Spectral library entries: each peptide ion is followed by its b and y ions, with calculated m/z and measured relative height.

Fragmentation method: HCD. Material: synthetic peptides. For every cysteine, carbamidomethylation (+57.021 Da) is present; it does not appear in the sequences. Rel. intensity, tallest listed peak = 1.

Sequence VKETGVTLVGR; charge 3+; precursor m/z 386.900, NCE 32
[166.11,0.015] <y3^2>|[175.12,0.230] <y1>|[222.65,0.022] <y4^2>|[228.17,0.043] <b2>|[232.14,0.348] <y2>
[258.14,0.071] <b5^2>|[273.17,0.009] <y5^2>|[331.21,1.000] <y3>|[357.21,0.051] <b3>|[358.20,0.012] <b7^2>
[444.29,0.453] <y4>|[458.26,0.021] <b4>|[515.28,0.152] <b5>|[530.31,0.005] <y10^2>|[545.34,0.378] <y5>
[614.35,0.076] <b6>|[701.43,0.008] <y7>|[715.40,0.036] <b7>|[802.48,0.010] <y8>|[828.48,0.005] <b8>
[931.52,0.006] <y9>

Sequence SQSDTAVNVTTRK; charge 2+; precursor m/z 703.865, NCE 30
[147.11,0.028] <y1>|[216.10,1.000] <b2>|[303.13,0.153] <b3>|[303.21,0.042] <y2>|[404.26,0.094] <y3>
[409.25,0.008] <y7^2>|[418.16,0.143] <b4>|[444.77,0.009] <y8^2>|[495.29,0.084] <y9^2>|[505.31,0.352] <y4>
[519.20,0.097] <b5>|[552.80,0.065] <y10^2>|[590.24,0.114] <b6>|[596.32,0.384] <y11^2>|[604.38,0.167] <y5>
[630.81,0.025] <b12^2>|[660.35,0.084] <y12^2>|[718.42,0.678] <y6>|[803.35,0.033] <b8>|[817.49,0.501] <y7>
[888.53,0.434] <y8>|[902.42,0.056] <b9>|[989.57,0.358] <y9>|[1104.60,0.232] <y10>|[1191.63,0.908] <y11>
[1260.62,0.023] <b12>

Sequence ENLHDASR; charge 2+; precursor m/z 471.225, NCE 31
[175.12,0.439] <y1>|[244.09,0.362] <b2>|[262.15,0.049] <y2>|[293.14,0.719] <y5^2>|[333.19,0.395] <y3>
[349.68,0.201] <y6^2>|[406.70,0.068] <y7^2>|[448.22,1.000] <y4>|[585.27,0.803] <y5>|[698.36,0.254] <y6>

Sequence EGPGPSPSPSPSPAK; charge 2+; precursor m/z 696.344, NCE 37
[147.11,0.123] <y1>|[187.07,0.042] <b2>|[218.15,0.055] <y2>|[284.12,0.027] <b3>|[315.20,0.474] <y3>
[341.15,0.027] <b4>|[342.19,0.067] <y7^2>|[385.71,0.013] <y8^2>|[402.23,0.073] <y4>|[434.23,0.171] <y9^2>
[438.20,0.018] <b5>|[477.75,0.029] <y10^2>|[499.29,0.416] <y5>|[525.23,0.014] <b6>|[526.27,0.099] <y11^2>
[554.79,0.039] <y12^2>|[586.32,0.083] <y6>|[603.31,0.210] <y13^2>|[622.28,0.012] <b7>|[631.82,0.050] <y14^2>
[683.37,0.648] <y7>|[709.32,0.005] <b8>|[770.40,0.203] <y8>|[867.46,1.000] <y9>|[893.40,0.008] <b10>
[954.49,0.232] <y10>|[1051.54,0.309] <y11>|[1077.48,0.010] <b12>|[1108.56,0.274] <y12>|[1205.62,0.017] <y13>

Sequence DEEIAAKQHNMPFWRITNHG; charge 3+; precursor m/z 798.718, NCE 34
[213.10,0.273] <y2>|[245.08,1.000] <b2>|[327.14,0.064] <y3>|[374.12,0.863] <b3>|[428.19,0.038] <y4>
[487.20,0.097] <b4>|[541.27,0.042] <y5>|[558.24,0.049] <b5>|[564.29,0.072] <y9^2>|[568.77,0.153] <b10^2>
[697.37,0.077] <y6>|[755.36,0.122] <y12^2>|[849.39,0.040] <b14^2>|[883.44,0.123] <y14^2>|[883.45,0.123] <y7>
[885.43,0.050] <b8>|[918.96,0.069] <y15^2>|[954.48,0.162] <y16^2>|[1011.02,0.042] <y17^2>|[1030.52,0.068] <y8>
[1127.57,0.479] <y9>|[1258.61,0.106] <y10>|[1372.66,0.066] <y11>

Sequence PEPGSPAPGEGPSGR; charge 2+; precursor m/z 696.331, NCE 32
[175.12,0.028] <y1>|[227.10,0.342] <b2>|[378.69,0.169] <y8^2>|[414.20,0.033] <y9^2>|[416.23,0.018] <y4>
[462.73,0.128] <y10^2>|[468.21,0.058] <b5>|[473.25,0.122] <y5>|[506.25,0.064] <y11^2>|[583.28,1.000] <y13^2>
[659.31,0.055] <y7>|[756.36,0.550] <y8>|[827.40,0.071] <y9>|[924.45,0.559] <y10>|[1011.49,0.067] <y11>
[1068.51,0.084] <y12>|[1165.56,0.362] <y13>

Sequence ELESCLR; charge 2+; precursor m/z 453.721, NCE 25
[175.12,0.228] <y1>|[243.13,0.123] <b2>|[268.14,0.035] <y4^2>|[288.20,0.215] <y2>|[332.66,0.048] <y5^2>
[372.18,0.010] <b3>|[389.20,0.029] <y6^2>|[448.23,0.285] <y3>|[535.27,1.000] <y4>|[664.31,0.819] <y5>
[777.39,0.027] <y6>

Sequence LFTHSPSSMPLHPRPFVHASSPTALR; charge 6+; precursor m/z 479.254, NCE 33
[175.12,0.486] <y1>|[250.14,0.015] <b4^2>|[261.16,0.132] <b2>|[279.17,0.407] <y5^2>|[288.20,0.321] <y2>
[293.65,0.024] <b5^2>|[322.69,0.055] <y6^2>|[359.24,1.000] <y3>|[362.21,0.026] <b3>|[460.29,0.782] <y4>
[480.27,0.294] <y13^3>|[499.27,0.064] <b4>|[557.34,0.588] <y5>|[586.30,0.127] <b5>|[596.00,0.033] <y16^3>
[628.35,0.277] <y17^3>|[641.85,0.029] <y12^2>|[644.37,0.145] <y6>|[683.35,0.027] <b6>|[731.40,0.193] <y7>
[768.43,0.290] <y14^2>|[770.38,0.048] <b7>|[802.44,0.139] <y8>|[836.96,0.123] <y15^2>|[857.42,0.098] <b8>
[893.50,0.044] <y16^2>|[942.02,0.047] <y17^2>

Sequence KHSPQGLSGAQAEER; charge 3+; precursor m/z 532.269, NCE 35
[175.12,0.202] <y1>|[266.16,0.140] <b2>|[304.16,0.242] <y2>|[353.19,0.090] <b3>|[374.71,0.084] <b7^2>
[418.22,0.081] <b8^2>|[433.20,0.302] <y3>|[446.74,0.085] <b9^2>|[482.25,0.155] <b10^2>|[504.24,0.706] <y4>
[546.28,0.076] <b11^2>|[578.30,0.090] <b5>|[632.30,0.539] <y5>|[635.33,0.139] <b6>|[703.34,0.201] <y6>
[748.41,0.099] <b7>|[760.36,0.575] <y7>|[847.39,1.000] <y8>|[1017.50,0.111] <y10>

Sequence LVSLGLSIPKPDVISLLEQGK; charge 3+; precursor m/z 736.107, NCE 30
[147.11,0.131] <y1>|[204.13,0.079] <y2>|[213.16,0.499] <b2>|[300.19,0.227] <b3>|[332.19,0.103] <y3>
[461.24,0.045] <y4>|[574.32,0.102] <y5>|[599.84,0.057] <y11^2>|[687.40,0.148] <y6>|[712.41,0.449] <y13^2>
[768.95,0.084] <y14^2>|[774.44,0.187] <y7>|[812.47,0.345] <y15^2>|[869.01,0.191] <y16^2>|[887.52,0.092] <y8>
[897.52,1.000] <y17^2>|[954.06,0.242] <y18^2>|[997.58,0.763] <y19^2>|[1198.67,0.117] <y11>|[1423.82,0.096] <y13>

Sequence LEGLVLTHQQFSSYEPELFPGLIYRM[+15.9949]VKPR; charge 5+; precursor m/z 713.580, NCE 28
[175.12,0.017] <y1>|[243.13,0.202] <b2>|[268.16,0.012] <y6^3>|[272.17,0.022] <y2>|[300.16,0.128] <b3>
[413.24,0.052] <b4>|[449.26,0.212] <y11^3>|[483.27,0.018] <y7^2>|[498.29,0.025] <y12^3>|[512.31,0.030] <b5>
[539.81,0.014] <y8^2>|[560.31,0.054] <b10^2>|[596.36,0.025] <y9^2>|[611.35,0.308] <y15^3>|[624.87,0.098] <y10^2>
[633.85,0.044] <b11^2>|[673.39,1.000] <y11^2>|[677.36,0.012] <b12^2>|[720.88,0.025] <b13^2>|[746.93,0.337] <y12^2>
[802.41,0.020] <b14^2>|[803.47,0.301] <y13^2>|[863.50,0.024] <b8>|[866.93,0.068] <b15^2>|[867.99,0.132] <y14^2>
[916.52,0.636] <y15^2>|[979.98,0.031] <b17^2>|[980.50,0.034] <y24^3>|[981.04,0.043] <y16^2>|[991.56,0.022] <b9>
[1106.09,0.013] <y18^2>|[1119.62,0.049] <b10>|[1266.68,0.031] <b11>|[1353.72,0.012] <b12>|[1440.75,0.012] <b13>
[1603.81,0.010] <b14>|[1732.85,0.029] <b15>

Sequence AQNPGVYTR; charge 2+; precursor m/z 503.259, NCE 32
[175.12,0.041] <y1>|[200.10,0.526] <b2>|[276.17,0.035] <y2>|[314.15,0.120] <b3>|[346.69,0.188] <y6^2>
[403.71,0.036] <y7^2>|[411.20,0.004] <b4>|[439.23,0.122] <y3>|[538.30,0.048] <y4>|[595.32,0.123] <y5>
[692.37,1.000] <y6>|[806.42,0.770] <y7>

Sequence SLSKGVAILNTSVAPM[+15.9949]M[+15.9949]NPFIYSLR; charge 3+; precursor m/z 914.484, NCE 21
[175.12,0.025] <y1>|[201.12,0.016] <b2>|[288.20,0.012] <y2>|[375.24,0.069] <y3>|[448.26,0.015] <y7^2>
[492.30,0.021] <b10^2>|[538.30,0.131] <y4>|[542.82,0.040] <b11^2>|[572.34,0.050] <b6>|[586.34,0.057] <b12^2>
[635.87,0.034] <b13^2>|[643.38,0.022] <b7>|[651.38,0.022] <y5>|[671.39,0.101] <b14^2>|[700.84,1.000] <y11^2>
[736.36,0.381] <y12^2>|[756.46,0.073] <b8>|[785.89,0.027] <y13^2>|[829.41,0.022] <y14^2>|[869.55,0.046] <b9>
[895.50,0.084] <y7>|[923.97,0.042] <b18^2>|[936.95,0.022] <y16^2>|[983.59,0.023] <b10>|[993.49,0.029] <y17^2>
[1009.55,0.031] <y8>|[1084.64,0.027] <b11>|[1102.58,0.031] <b21^2>|[1156.58,0.020] <y9>|[1171.67,0.031] <b12>
[1184.11,0.021] <b22^2>|[1270.74,0.103] <b13>|[1341.77,0.304] <b14>|[1400.67,0.386] <y11>|[1471.71,0.105] <y12>

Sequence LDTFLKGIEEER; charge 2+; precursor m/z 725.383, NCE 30
[175.12,0.111] <y1>|[229.12,0.121] <b2>|[304.16,0.223] <y2>|[330.17,0.227] <b3>|[430.73,0.085] <y7^2>
[433.20,0.085] <y3>|[477.23,0.183] <b4>|[487.27,0.072] <y8^2>|[560.80,0.114] <y9^2>|[562.25,0.091] <y4>
[590.32,0.089] <b5>|[611.33,0.452] <y10^2>|[668.84,0.126] <y11^2>|[675.33,0.088] <y5>|[718.41,0.020] <b6>
[732.35,1.000] <y6>|[775.43,0.040] <b7>|[860.45,0.589] <y7>|[888.52,0.025] <b8>|[973.53,0.268] <y8>
[1017.56,0.013] <b9>|[1120.60,0.062] <y9>|[1146.60,0.032] <b10>|[1221.65,0.037] <y10>|[1275.65,0.014] <b11>
[1336.67,0.005] <y11>